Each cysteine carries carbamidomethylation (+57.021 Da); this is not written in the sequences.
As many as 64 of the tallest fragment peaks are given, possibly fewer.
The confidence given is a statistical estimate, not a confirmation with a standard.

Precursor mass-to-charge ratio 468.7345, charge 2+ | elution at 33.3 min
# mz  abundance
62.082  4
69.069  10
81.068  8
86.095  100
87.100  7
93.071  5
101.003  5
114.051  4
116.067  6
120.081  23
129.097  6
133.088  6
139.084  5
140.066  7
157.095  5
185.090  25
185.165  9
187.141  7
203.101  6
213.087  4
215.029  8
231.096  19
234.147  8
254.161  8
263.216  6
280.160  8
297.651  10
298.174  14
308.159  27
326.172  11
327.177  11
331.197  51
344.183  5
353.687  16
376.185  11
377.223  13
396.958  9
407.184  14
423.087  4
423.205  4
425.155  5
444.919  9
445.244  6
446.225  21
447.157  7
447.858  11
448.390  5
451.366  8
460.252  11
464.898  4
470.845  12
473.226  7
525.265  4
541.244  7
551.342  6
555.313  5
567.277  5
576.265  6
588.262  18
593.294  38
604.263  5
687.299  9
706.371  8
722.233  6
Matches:
1. ETIFDPSK - highly likely
Modified residues: none | Formula: C42H65N9O15 | Monoisotopic mass: 935.4600 Da | Error: -5.9 ppm | Cleavages seen: 5 of 7 | Protein match: Aspartic proteinase nepenthesin-2 (L484_007149, W9S7C8) | Residues: 185-192 | Observed mass: 935.454 Da
Fragment ions: imm(L/I) = 86.095, imm(F) = 120.081, a2+ = 203.101, b2-H2O+ = 213.087, b2+ = 231.096, y2+ = 234.147, b3-H2O+ = 326.172, y3+ = 331.197, b3+ = 344.183, y6++ = 353.687, internal-IFD = 376.185, y4+ = 446.225, y5-NH3+ = 576.265, b5-H2O+ = 588.262, y5+ = 593.294, y6+ = 706.371

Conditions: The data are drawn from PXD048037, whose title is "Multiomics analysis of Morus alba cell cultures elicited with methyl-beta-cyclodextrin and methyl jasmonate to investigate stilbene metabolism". Species sampled: Morus alba. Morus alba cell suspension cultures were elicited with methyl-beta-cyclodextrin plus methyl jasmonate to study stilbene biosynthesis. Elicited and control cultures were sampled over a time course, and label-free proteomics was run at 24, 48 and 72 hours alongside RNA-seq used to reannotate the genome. Peptides were generated by digestion with trypsin. MS2 spectra: CID, acquired on 6550 iFunnel Q-TOF LC/MS.